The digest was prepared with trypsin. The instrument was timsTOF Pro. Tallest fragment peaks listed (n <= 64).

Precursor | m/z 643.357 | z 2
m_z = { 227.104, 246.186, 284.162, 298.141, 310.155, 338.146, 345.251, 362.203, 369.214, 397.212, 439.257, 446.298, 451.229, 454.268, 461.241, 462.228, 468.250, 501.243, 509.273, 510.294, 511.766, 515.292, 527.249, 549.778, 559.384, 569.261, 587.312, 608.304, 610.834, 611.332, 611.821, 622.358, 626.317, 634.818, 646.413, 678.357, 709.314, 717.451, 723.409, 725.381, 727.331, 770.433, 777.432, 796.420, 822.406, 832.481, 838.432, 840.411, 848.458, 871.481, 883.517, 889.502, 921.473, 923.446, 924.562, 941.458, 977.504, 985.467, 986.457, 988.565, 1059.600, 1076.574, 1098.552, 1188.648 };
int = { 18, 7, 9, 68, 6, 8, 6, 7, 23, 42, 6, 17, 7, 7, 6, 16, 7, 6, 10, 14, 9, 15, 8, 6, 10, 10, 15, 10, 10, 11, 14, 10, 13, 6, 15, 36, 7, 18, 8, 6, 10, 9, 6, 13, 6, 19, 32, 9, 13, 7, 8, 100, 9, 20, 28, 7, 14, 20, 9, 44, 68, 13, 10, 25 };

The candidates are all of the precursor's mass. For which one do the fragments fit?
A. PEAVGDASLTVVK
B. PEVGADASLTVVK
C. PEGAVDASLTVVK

Choice A, PEAVGDASLTVVK. Matched b and y fragment ions: 17 for A, 13 for B and 13 for C.

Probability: 99%
Explained peaks: b(2) = 227.104, b(3) = 298.141, y(3) = 345.251, a(4) = 369.214, b(4) = 397.212, y(4) = 446.298, y(5) = 559.384, b(6) = 569.261, y(6) = 646.413, b(8)-18 = 709.314, y(7) = 717.451, b(8) = 727.331, b(9)-18 = 822.406, y(8) = 832.481, b(9) = 840.411, y(9)-18 = 871.481, y(9) = 889.502, b(10)-18 = 923.446, b(10) = 941.458, y(10) = 988.565, y(11) = 1059.600, y(12) = 1188.648